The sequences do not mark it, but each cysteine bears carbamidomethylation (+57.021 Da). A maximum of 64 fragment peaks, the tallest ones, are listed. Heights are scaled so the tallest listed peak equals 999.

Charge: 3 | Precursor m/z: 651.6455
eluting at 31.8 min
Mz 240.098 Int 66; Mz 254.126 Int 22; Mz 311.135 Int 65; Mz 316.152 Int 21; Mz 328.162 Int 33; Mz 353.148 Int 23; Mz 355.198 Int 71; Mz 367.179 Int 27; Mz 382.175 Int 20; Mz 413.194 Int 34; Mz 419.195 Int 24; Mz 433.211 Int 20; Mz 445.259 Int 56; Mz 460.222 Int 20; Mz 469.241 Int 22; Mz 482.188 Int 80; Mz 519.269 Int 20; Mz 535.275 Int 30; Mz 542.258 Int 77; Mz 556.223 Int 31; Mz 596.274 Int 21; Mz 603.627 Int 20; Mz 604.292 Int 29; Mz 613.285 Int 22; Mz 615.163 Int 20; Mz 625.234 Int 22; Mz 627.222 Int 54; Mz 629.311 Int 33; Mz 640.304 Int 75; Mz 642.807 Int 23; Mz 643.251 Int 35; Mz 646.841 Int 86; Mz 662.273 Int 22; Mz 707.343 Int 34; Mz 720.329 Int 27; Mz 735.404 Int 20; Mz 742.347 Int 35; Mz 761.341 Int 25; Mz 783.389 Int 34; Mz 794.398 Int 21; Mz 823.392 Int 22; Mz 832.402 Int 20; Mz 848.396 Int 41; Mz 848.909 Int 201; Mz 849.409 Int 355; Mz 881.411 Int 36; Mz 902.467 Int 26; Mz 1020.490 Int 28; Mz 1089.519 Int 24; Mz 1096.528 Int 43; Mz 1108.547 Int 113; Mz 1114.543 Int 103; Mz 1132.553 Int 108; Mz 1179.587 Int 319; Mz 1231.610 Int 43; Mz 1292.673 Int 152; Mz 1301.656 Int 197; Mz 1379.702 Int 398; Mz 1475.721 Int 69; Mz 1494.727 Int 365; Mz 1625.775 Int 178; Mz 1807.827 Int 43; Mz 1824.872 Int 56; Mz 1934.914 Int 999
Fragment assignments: y3 at 445.259, y6 at 794.398, y10 at 1108.547, y11 at 1179.587, y12 at 1292.673, y12^2+ at 646.841, y13 at 1379.702, y14 at 1494.727, y15 at 1625.775, y16^2+ at 848.909, y17 at 1824.872, b3 at 328.162, y7-NH3 at 848.396, y8-NH3^2+ at 460.222, y9-NH3 at 1020.490, y17-NH3 at 1807.827, b2-NH3 at 240.098, b3-NH3 at 311.135, b5-H2O at 556.223, b6-H2O at 643.251, DSI internal at 316.152, y16^2+ M+1 at 849.409
Likeliest peptide: QQAMDSIAATAAAYDNRR, very strong, 99%
Explained intensity: 50%; From protein: M61 glycyl aminopeptidase (CCNA_03146, A0A0H3CCH2); Protein positions: 386-403; Precursor neutral mass: 1951.915 Da; Residues whose order the peaks leave open: A9-A12, A13-D15, N16-R18

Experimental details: The sample was taken from Caulobacter vibrioides NA1000. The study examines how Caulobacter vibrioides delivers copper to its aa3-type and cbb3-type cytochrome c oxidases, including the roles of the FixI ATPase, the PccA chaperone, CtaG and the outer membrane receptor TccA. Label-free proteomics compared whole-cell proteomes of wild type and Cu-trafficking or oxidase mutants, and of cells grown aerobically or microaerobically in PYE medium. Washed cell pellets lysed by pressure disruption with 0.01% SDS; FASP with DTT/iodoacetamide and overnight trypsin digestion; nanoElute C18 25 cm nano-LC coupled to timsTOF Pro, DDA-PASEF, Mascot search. Recorded for this sample: strain: NA1000; material: whole cells. The enzyme used for digestion was trypsin. Recorded on timsTOF Pro.